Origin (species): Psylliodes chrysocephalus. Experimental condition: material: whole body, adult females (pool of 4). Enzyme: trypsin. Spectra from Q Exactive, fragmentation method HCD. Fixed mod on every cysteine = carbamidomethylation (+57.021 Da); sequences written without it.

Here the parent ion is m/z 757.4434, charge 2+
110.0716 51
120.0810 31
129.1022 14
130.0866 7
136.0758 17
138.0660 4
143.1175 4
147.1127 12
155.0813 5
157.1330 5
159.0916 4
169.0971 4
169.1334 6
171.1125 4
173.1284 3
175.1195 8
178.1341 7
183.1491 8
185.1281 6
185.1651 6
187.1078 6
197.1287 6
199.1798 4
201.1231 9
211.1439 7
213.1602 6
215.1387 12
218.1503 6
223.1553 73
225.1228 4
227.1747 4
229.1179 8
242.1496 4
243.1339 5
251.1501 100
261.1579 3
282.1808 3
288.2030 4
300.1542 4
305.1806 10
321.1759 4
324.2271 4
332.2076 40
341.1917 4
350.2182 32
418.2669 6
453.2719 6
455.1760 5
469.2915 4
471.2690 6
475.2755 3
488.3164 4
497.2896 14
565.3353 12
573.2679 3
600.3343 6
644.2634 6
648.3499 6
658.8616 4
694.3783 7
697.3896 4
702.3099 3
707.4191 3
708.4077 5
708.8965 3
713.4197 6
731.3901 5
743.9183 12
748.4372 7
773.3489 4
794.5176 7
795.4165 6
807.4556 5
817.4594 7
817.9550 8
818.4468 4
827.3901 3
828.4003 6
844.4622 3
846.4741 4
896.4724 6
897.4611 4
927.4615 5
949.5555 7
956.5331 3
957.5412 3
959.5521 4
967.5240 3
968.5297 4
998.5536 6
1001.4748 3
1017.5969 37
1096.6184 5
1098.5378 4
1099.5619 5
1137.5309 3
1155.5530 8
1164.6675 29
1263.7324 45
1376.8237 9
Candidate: HLVFPLLEFLSAK (0.99)
Modifications: none
Share of listed intensity explained: 69%
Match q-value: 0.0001
Order taken from the database: P5-L6
Ion assignments: 110.07 = H immonium, 120.08 = F immonium, 129.10 = y(1)-H2O, 130.09 = y(1)-NH3, 147.11 = y(1), 183.15 = internal PL-CO, 185.17 = internal LV-CO, 199.18 = internal LL-CO, 201.12 = y(2)-NH3, 211.14 = internal PL, 213.16 = internal LV, 215.14 = internal LE-CO, 218.15 = y(2), 223.16 = a(2), 225.12 = internal LE-H2O, 227.17 = internal LL, 243.13 = internal LE, 251.15 = b(2), 261.16 = internal FL, 305.18 = y(3), 324.23 = internal PLL, 332.21 = b(3)-H2O, 350.22 = b(3), 418.27 = y(4), 453.27 = internal PLLE, 469.29 = a(4), 475.28 = b(8)++, 497.29 = b(4), 565.34 = y(5), 600.33 = internal PLLEF, 694.38 = y(6), 707.42 = b(6), 713.42 = internal PLLEFL, 748.44 = prec-H2O++, 807.46 = y(7), 949.56 = b(8), 1017.60 = y(9), 1096.62 = b(9), 1164.67 = y(10), 1263.73 = y(11), 1376.82 = y(12)